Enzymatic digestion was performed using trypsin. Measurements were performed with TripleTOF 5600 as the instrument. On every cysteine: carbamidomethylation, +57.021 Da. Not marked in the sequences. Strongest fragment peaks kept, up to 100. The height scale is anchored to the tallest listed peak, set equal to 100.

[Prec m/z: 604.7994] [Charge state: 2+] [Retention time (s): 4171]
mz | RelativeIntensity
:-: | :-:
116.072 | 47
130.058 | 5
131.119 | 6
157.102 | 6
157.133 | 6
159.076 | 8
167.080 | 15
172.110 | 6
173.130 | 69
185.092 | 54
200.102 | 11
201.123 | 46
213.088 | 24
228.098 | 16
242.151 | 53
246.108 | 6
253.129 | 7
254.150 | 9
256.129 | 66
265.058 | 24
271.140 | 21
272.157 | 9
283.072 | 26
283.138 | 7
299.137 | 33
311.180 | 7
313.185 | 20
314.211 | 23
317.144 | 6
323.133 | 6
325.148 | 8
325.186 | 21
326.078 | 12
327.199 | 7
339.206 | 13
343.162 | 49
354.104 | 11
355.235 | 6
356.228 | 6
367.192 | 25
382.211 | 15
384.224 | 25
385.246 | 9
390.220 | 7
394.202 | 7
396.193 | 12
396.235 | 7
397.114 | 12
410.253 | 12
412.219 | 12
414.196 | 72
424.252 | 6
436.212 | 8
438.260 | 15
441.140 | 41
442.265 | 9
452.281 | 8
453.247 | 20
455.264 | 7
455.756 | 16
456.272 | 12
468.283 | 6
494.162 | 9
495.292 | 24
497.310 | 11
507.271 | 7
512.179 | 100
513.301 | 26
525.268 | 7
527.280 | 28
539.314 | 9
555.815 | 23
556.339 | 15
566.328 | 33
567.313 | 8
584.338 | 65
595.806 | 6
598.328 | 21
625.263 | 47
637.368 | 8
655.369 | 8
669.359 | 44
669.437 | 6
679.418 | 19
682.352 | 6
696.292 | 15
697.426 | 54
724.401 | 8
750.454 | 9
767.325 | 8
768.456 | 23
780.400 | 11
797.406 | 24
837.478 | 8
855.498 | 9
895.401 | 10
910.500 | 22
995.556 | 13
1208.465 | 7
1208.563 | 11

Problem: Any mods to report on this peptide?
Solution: Yes, it bears phosphorylation on S11.

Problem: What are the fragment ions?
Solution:
y1 +P 116.072
y2 +S[+79.9663] 283.072
y3 +A 354.104
y4 +S 441.140
y5 +A 512.179
y6 +I 625.263
y7 +A 696.292
y8 +A 767.325
y9 +Q 895.401
b2 +SI 201.123
b3 +I 314.211
b4 +Q 442.265
b5 +A 513.301
b6 +A 584.338
b7 +I 697.426
b8 +A 768.456
b9 +S 855.498
y2-H3PO4 185.092
y2-H2O 265.058
y3-H3PO4 256.129
y4-H3PO4 343.162
y5-H3PO4 414.196
y5-H2O 494.162
y6-H3PO4 527.280
y7-H3PO4 598.328
y8-H3PO4 669.359
y9-H3PO4 797.406
y10-H3PO4 910.500
b4-H2O 424.252
b5-H2O 495.292
b6-H2O 566.328
b6-NH3 567.313
b7-H2O 679.418
b8-H2O 750.454
b9-H2O 837.478
b11-H3PO4 995.556
a2 173.130
parent-H3PO4(2+) 555.815
parent-H2O(2+) 595.806
int AS 159.076
int QA-CO 172.110
int QA 200.102
int IQ 242.151
int QAA 271.140
int IQA 313.185
int SAS[+79.9663] 326.078
int IIQ 355.235
int IQAA 384.224
int ASAS[+79.9663] 397.114

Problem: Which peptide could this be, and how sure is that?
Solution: SIIQAAIASAS[+79.9663]P (prob. 0.99)